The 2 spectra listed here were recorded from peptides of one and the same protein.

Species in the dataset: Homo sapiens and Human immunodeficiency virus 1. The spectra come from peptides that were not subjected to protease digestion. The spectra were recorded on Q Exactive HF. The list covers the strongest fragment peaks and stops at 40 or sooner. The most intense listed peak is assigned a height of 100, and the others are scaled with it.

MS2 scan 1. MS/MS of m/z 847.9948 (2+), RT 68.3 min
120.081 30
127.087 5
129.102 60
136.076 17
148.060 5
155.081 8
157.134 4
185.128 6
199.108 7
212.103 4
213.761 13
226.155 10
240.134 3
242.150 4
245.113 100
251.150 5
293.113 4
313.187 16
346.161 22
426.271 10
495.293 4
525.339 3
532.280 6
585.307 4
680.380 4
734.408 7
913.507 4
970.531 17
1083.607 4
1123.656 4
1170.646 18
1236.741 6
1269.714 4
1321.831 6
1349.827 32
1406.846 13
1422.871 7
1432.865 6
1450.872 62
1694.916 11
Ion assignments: 148.060: y1 | 245.113: y2 | 346.161: y3 | 913.507: y8 | 970.531: y9 | 1083.607: y10 | 1170.646: y11 | 1269.714: y12 | 185.128: b2 | 313.187: b3 | 426.271: b4 | 525.339: b5 | 1123.656: b11 | 1236.741: b12 | 1349.827: b13 | 1450.872: b14 | 1432.865: b14-H2O | 157.134: a2 | 1321.831: a13 | 1422.871: a14 | 199.108: internal TP | 242.150: internal IQ
Sequence: AIQLVSLGGRQLLTPE
Match probability: 0.99

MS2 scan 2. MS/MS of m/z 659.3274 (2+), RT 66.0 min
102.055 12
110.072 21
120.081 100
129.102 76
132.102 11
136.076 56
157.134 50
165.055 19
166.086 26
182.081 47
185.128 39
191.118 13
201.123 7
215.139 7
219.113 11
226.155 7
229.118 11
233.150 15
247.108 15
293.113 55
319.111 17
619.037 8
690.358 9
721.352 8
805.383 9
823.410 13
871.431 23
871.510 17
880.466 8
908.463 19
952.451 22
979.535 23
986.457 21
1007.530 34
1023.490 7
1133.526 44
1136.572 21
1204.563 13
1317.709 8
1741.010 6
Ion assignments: 182.081: y1 | 871.431: y7 | 986.457: y8 | 1133.526: y9 | 1204.563: y10 | 185.128: b2 | 908.463: b8 | 1007.530: b9 | 1136.572: b10 | 293.113: y2-H2O | 157.134: a2 | 880.466: a8 | 979.535: a9 | 191.118: internal AF-CO | 201.123: internal VE-CO | 219.113: internal AF | 229.118: internal VE | 102.055: immonium E | 120.081: immonium F | 136.076: immonium Y
Sequence: LAFDGRTFVEY
Match probability: 0.99

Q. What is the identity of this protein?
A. Agrin (AGRN, O00468, Homo sapiens).